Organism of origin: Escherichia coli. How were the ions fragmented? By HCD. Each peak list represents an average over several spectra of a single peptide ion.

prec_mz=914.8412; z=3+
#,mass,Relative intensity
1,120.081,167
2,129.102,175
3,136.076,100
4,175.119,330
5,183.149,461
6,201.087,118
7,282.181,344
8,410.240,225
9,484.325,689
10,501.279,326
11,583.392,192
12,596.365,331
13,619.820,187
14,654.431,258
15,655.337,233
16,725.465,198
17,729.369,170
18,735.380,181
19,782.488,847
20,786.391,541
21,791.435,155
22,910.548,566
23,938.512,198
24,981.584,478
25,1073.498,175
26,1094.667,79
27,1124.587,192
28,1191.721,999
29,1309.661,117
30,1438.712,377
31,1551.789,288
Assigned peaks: 1191.721 y12; 782.488 y8; 484.325 y4; 910.548 y9; 981.584 y10; 1438.712 b12; 282.181 int PLA; 596.365 y12 2+; 175.119 y1; 1551.789 b13; 654.431 y6; 655.337 b11 2+; 410.240 int PLAQ; 938.512 b8; 725.465 y7; 1124.587 b9; 583.392 y5; 619.820 b10 2+; 120.081 imm F; 791.435 b7; 201.087 int AE; 1309.661 b11; 1094.667 y11
Peptide call: N[+0.9840]ALQLLHFWNAEIPLAQGAAVPLVR - 99%
Mods: deamidation on N1 | Monoisotopic mass: 2741.5017 Da | Intensity explained: 78% | Bonds covered: 16 of 24 | Taxon: Escherichia coli | Stretches of unproven order: N1-H7, P22-V24